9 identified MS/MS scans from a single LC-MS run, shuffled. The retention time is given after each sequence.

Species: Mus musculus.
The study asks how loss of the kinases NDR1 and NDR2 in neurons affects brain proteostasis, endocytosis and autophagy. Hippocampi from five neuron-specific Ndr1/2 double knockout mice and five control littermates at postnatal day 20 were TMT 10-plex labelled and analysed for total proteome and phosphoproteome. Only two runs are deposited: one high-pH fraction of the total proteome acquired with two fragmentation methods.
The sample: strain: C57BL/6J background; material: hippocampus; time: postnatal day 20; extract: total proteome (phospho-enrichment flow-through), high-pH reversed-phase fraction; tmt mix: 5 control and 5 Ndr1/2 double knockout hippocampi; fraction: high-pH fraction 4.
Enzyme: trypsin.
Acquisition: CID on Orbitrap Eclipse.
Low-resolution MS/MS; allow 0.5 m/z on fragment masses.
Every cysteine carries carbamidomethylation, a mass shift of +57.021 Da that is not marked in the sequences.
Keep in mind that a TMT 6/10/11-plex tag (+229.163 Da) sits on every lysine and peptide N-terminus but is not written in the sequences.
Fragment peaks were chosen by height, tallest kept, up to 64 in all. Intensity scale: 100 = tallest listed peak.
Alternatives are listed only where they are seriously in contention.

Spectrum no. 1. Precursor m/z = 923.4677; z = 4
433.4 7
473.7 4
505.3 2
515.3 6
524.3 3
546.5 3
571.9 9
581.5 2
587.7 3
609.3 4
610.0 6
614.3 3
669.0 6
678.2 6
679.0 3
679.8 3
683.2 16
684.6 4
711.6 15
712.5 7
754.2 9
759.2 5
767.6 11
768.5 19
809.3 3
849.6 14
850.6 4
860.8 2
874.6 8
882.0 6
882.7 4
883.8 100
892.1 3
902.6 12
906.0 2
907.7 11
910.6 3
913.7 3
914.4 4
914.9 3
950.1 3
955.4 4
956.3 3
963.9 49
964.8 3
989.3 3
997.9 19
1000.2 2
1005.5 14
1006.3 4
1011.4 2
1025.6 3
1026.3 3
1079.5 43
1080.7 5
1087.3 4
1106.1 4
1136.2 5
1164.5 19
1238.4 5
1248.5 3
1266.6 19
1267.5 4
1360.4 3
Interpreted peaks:
433.4 y2 +GK
546.5 y3 +L
910.6 y6 +NIH
883.8 y14²⁺
997.9 y16²⁺ +EV
1079.5 y17²⁺ +Y
1164.5 y19²⁺ +GI
1266.6 y21²⁺ +GF
1005.5 y25³⁺
678.2 b4
809.3 b5 +M
711.6 b11²⁺
767.6 b12²⁺ +I
849.6 b13²⁺ +Y
963.9 b15²⁺ +EV
571.9 b8-H2O²⁺
683.2 y4 or b10²⁺
Sequences that fit:
#1 M[+15.9949]GEDMHTIGFGIYEVPEELTGQTNIHLGK | 90%
#2 MGEDM[+15.9949]HTIGFGIYEVPEELTGQTNIHLGK | 10%
Same sequence; the site is what is uncertain.
Retention time: 130.7 min

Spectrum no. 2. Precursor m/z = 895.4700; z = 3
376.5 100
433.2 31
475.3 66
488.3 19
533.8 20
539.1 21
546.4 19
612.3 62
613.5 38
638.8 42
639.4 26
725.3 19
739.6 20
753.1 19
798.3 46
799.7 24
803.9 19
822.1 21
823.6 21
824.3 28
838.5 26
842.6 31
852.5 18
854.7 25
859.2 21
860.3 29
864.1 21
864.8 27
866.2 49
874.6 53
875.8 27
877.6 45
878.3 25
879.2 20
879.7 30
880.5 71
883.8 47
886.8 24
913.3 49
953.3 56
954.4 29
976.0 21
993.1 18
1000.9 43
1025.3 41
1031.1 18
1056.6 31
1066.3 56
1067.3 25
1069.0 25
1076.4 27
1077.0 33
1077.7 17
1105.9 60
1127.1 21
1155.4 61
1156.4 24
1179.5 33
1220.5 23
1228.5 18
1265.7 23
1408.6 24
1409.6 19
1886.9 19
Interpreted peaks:
376.5 y1 +K
475.3 y2 +V
612.3 y3 +H
798.3 y4 +W
913.3 y5 +D
1076.4 y6 +Y
753.1 y10²⁺
866.2 y12²⁺ +LI
725.3 b5
824.3 b6 +V
953.3 b7 +E
1066.3 b8 +L
533.8 b8²⁺
1179.5 b9 +I
1408.6 b11 +ND
886.8 b14²⁺ +SLY
1886.9 b15 +D
1155.4 b18²⁺ +WHV
877.6 b14-H2O²⁺
638.8 y8²⁺ or b10-H2O²⁺
1105.9 y16²⁺ or b17²⁺
954.4 b7 iso1
1067.3 b8 iso1
1409.6 b11 iso1
Sequences that fit:
#1 SGTYSVELINDSLYDWHVK | 99%
Retention time: 132.2 min

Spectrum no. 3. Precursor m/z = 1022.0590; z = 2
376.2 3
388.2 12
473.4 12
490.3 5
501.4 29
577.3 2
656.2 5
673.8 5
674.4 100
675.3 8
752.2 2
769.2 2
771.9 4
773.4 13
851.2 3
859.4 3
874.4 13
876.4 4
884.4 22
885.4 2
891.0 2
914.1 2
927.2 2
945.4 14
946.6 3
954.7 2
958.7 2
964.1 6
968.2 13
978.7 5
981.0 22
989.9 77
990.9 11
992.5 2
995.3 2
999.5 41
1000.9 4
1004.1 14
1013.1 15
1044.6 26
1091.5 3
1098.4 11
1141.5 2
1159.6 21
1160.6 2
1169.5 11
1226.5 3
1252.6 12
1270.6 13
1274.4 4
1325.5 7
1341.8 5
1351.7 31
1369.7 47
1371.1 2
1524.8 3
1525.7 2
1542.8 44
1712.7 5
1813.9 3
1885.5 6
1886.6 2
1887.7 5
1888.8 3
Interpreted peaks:
376.2 y1 +K
490.3 y3 +GG
577.3 y4 +S
674.4 y5 +P
773.4 y6 +V
874.4 y7 +T
945.4 y8 +A
1044.6 y9 +V
1159.6 y10 +D
1542.8 y14
771.9 y14²⁺
1712.7 y16 +GL
388.2 b2 +TG
501.4 b3 +L
769.2 b6 +PGN
884.4 b7 +D
999.5 b8 +D
1098.4 b9 +V
1169.5 b10 +A
1270.6 b11 +T
1369.7 b12 +V
656.2 y5-H2O
1524.8 y14-H2O
752.2 b6-NH3
1252.6 b11-H2O
1351.7 b12-H2O
1341.8 a12
473.4 a3 or y8²⁺
1013.1 parent-H2O²⁺
675.3 y5 iso1
885.4 b7 iso1
946.6 y8 iso1
1160.6 y10 iso1
Sequences that fit:
#1 TGLPGNDDVATVPSGGK | 99%
Retention time: 73.9 min

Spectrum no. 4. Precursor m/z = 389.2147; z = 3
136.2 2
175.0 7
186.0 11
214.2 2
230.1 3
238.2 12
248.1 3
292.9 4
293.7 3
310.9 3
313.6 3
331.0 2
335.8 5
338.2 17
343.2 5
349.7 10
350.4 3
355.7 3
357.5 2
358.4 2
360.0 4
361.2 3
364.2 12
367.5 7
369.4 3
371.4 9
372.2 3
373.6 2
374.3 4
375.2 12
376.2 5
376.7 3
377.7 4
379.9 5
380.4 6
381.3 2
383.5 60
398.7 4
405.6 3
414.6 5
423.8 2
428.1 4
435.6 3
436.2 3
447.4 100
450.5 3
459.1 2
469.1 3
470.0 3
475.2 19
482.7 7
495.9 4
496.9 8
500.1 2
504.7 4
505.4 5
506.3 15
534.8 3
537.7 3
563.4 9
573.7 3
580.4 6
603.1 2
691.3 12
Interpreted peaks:
175.0 y1 +R
338.2 y2 +Y
475.2 y3 +H
238.2 y3²⁺
343.2 b1 +L
506.3 b2 +Y
563.4 b3 +G
691.3 b4 +Q
383.5 parent-H2O³⁺
Sequences that fit:
#1 LYGQHYR | 98%
Retention time: 32.7 min

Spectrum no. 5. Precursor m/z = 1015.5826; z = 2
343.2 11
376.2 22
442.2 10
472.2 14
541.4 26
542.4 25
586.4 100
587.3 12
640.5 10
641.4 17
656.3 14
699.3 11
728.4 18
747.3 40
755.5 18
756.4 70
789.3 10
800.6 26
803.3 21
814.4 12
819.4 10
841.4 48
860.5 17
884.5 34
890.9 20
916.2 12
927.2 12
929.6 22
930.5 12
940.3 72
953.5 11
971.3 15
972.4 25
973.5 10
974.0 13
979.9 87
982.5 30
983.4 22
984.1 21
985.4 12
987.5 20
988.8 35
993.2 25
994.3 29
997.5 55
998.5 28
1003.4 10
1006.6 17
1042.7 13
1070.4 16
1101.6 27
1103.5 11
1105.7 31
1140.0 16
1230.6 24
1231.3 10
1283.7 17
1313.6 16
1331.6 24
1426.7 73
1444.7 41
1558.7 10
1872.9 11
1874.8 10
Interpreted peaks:
376.2 y1 +K
586.4 y3 +PL
800.6 y5 +TI
929.6 y6 +E
1042.7 y7 +L
1283.7 y9 +IQ
1558.7 y11 +CD
343.2 b1 +I
472.2 b2 +E
747.3 b4 +CD
860.5 b5 +I
1101.6 b7 +QL
1230.6 b8 +E
1331.6 b9 +T
1444.7 b10 +I
1313.6 b9-H2O
1426.7 b10-H2O
1006.6 parent-H2O²⁺
587.3 y3 iso1
930.5 y6 iso1
Sequences that fit:
#1 IECDIQLETIPLK | 99%
Retention time: 127.4 min

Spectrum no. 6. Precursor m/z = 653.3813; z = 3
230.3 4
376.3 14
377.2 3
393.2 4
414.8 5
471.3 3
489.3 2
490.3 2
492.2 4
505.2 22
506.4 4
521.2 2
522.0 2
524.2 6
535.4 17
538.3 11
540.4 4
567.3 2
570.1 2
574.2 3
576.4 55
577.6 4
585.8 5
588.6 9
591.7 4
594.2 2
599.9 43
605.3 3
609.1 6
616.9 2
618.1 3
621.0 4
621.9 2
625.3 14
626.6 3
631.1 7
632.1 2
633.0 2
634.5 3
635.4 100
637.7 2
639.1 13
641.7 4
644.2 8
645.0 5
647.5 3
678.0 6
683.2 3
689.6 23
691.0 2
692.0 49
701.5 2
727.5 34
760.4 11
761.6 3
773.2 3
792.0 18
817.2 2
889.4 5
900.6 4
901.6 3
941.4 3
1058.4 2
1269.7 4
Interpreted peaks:
376.3 y1 +K
505.2 y2 +E
576.4 y3 +A
689.6 y4 +I
760.4 y5 +A
414.8 b5²⁺
471.3 b6²⁺ +L
535.4 b7²⁺ +Q
599.9 b8²⁺ +E
1269.7 b9 +A
635.4 b9²⁺
692.0 b10²⁺ +I
727.5 b11²⁺ +A
792.0 b12²⁺ +E
377.2 y1 iso1
506.4 y2 iso1
577.6 y3 iso1
Sequences that fit:
#1 RALEELQEAIAEK | 99%
Retention time: 114.6 min

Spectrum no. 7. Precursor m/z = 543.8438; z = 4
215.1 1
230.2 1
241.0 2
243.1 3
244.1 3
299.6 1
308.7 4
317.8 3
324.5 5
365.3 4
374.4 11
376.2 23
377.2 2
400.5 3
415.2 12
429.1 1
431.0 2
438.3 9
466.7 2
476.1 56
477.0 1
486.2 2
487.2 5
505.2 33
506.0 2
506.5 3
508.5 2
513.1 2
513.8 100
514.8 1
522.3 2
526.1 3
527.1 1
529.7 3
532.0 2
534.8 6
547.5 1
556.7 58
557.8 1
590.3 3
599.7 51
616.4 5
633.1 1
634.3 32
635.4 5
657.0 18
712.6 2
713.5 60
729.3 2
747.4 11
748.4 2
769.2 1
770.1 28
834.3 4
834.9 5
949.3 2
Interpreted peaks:
376.2 y1 +K
505.2 y2 +E
634.3 y3 +E
317.8 y3²⁺
747.4 y4 +L
374.4 y4²⁺
657.0 b7²⁺
438.3 b7³⁺
713.5 b8²⁺ +I
476.1 b8³⁺
770.1 b9²⁺ +L
513.8 b9³⁺
556.7 b10³⁺ +E
599.7 b11³⁺ +E
616.4 y3-H2O
377.2 y1 iso1
506.0 y2 iso1
635.4 y3 iso1
748.4 y4 iso1
Sequences that fit:
#1 RKLDVEIILEEK | 99%
Retention time: 96.9 min

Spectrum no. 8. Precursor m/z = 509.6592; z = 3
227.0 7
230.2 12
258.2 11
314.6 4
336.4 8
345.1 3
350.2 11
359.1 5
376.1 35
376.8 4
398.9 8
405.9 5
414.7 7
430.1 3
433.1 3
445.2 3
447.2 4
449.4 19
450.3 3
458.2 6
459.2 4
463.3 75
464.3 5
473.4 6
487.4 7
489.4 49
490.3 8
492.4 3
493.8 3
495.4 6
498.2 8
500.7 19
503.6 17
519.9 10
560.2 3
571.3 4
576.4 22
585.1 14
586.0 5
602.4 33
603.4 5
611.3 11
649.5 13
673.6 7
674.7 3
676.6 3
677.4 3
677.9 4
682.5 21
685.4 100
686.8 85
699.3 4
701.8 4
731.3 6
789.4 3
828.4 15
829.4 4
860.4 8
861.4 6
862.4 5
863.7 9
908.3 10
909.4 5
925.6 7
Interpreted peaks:
376.1 y1 +K
489.4 y2 +L
602.4 y3 +I
731.3 y4 +E
828.4 y5 +P
414.7 y5²⁺
585.1 y8²⁺ +RIA
258.2 b2²⁺ +ER
699.3 b4 +IA
350.2 b4²⁺
398.9 b5²⁺ +P
925.6 b6 +E
463.3 b6²⁺
519.9 b7²⁺ +I
576.4 b8²⁺ +L
611.3 b3-NH3
503.6 parent-H2O³⁺
490.3 y2 iso1
603.4 y3 iso1
829.4 y5 iso1
Sequences that fit:
#1 ERIAPEILK | 99%
Retention time: 66.9 min

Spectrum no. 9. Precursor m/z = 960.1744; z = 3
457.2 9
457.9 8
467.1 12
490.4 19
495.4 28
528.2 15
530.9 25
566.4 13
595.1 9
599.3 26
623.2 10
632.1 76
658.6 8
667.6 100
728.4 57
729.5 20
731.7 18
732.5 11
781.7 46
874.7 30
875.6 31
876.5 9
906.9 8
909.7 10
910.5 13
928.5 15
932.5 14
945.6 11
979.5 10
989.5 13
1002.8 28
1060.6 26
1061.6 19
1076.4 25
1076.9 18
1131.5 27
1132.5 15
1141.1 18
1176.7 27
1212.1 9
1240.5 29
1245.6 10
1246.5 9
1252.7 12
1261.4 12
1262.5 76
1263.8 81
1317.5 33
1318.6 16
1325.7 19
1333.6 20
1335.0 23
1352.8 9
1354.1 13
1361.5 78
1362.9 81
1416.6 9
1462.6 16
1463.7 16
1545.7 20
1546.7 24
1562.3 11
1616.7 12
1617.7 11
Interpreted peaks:
979.5 y6
490.4 y6²⁺
1262.5 y9 +PGE
632.1 y9²⁺
1333.6 y10 +A
667.6 y10²⁺
1462.6 y11 +E
781.7 y12²⁺ +V
874.7 y14²⁺ +GE
945.6 y16²⁺ +AA
1002.8 y18²⁺ +GG
1076.4 y19²⁺ +F
1141.1 y20²⁺ +E
1212.1 y22²⁺ +AA
1240.5 y23²⁺ +G
457.2 b3 +GLG
528.2 b4 +A
599.3 b5 +A
728.4 b6 +E
875.6 b7 +F
932.5 b8 +G
989.5 b9 +G
1060.6 b10 +A
1131.5 b11 +A
595.1 b12²⁺ +G
1317.5 b13 +E
1416.6 b14 +V
1545.7 b15 +E
1616.7 b16 +A
1245.6 y9-NH3
457.9 b8-H2O²⁺
729.5 b6 iso1
876.5 b7 iso1
1061.6 b10 iso1
1132.5 b11 iso1
1246.5 y9-NH3 iso1
1318.6 b13 iso1
1463.7 y11 iso1
1546.7 b15 iso1
1617.7 b16 iso1
Sequences that fit:
#1 GLGAAEFGGAAGEVEAPGETFAQRK | 99%
Retention time: 96.6 min